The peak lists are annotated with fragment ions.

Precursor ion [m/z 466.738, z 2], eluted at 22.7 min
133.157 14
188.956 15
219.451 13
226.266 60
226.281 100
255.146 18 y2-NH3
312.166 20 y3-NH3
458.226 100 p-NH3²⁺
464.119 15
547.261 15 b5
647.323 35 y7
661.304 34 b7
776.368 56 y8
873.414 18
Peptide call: REGGFGGPR
Confidence in the match: 0.99
Mods: none | Explained intensity: 54% | Bonds covered: 4 of 8 | Protein match: Plectin/eS10 N-terminal domain-containing protein (CHLRE_09g411100v5, A8J4Q3) | Taxon: Chlamydomonas reinhardtii | Measured neutral mass: 931.461 Da

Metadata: The study's record names Synechocystis sp. PCC 6803 and Chlamydomonas reinhardtii. Recorded for this sample: extract: co-immunoprecipitation eluate, in-gel trypsin digest. Cleavage enzyme: trypsin. Acquired with HCD fragmentation.